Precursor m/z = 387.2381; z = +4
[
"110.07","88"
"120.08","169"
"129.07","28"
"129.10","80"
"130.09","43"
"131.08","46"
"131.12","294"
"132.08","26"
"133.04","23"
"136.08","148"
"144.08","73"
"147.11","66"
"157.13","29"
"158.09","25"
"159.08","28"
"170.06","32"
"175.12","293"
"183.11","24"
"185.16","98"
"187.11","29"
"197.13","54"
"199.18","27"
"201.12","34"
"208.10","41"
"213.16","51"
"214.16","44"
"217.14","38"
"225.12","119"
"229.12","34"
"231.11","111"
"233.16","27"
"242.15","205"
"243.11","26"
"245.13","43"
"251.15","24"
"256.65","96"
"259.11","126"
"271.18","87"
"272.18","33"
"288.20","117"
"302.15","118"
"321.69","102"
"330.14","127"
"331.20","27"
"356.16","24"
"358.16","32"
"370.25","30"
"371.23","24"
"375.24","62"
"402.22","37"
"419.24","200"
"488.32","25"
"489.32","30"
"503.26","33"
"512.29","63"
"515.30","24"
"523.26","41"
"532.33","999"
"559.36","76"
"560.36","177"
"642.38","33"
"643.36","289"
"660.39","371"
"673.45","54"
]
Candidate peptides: {"RIMVITVSLIMLR as its M+1 isotope": "strong"}
Chemical formula: C69H129N19O16S2; Bonds covered: 5 of 12; Protein match: Solute carrier family 35 member E1 (Slc35e1, Q8CD26); Position in protein: 299-311; Taxon: Mus musculus; Stretches of unproven order: R1-M3, V4-L9
Explained peaks: 158.09 (y(1)-NH3); 175.12 (y(1)); 201.12 (b(3)^2+); 271.18 (y(2)-NH3); 288.20 (y(2)); 402.22 (y(3)-NH3); 419.24 (y(3)); 515.30 (y(4)-NH3); 532.33 (y(4))

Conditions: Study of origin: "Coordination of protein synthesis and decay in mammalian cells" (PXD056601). The biological source of the sample is Mus musculus. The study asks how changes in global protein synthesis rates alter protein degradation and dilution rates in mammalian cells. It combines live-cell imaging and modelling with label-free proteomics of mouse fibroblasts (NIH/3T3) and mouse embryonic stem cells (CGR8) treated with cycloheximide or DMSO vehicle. Digestion: trypsin. The instrument was Orbitrap Exploris 480, and the fragmentation method was HCD.